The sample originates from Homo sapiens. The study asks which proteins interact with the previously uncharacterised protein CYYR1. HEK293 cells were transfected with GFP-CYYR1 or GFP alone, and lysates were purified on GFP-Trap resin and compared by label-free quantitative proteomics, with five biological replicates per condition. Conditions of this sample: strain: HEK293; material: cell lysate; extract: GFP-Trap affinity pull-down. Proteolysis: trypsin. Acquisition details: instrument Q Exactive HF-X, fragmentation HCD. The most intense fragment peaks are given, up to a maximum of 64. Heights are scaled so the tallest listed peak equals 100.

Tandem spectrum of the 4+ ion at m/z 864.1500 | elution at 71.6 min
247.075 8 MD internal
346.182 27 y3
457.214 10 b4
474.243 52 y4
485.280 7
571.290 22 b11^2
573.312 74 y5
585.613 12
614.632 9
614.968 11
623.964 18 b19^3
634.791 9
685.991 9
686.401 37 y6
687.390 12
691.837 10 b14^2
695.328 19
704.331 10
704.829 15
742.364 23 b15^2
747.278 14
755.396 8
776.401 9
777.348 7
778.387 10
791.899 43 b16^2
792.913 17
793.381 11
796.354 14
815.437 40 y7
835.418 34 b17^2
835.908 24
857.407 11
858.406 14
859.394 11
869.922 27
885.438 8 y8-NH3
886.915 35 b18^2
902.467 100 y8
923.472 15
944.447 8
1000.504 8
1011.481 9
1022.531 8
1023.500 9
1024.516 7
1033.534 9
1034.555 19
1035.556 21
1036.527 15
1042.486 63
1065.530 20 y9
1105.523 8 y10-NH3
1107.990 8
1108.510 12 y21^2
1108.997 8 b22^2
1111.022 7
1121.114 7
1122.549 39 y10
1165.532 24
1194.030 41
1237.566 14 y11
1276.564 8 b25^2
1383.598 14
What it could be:
#1 NARDEGATGLRPSGTVSCPICMDGYSEIVQNGR (prob. 99%)
Monoisotopic mass: 3452.5871 Da | Precursor error: -4.7 ppm | Explained intensity: 53% | Cleavages seen: 18 of 32 | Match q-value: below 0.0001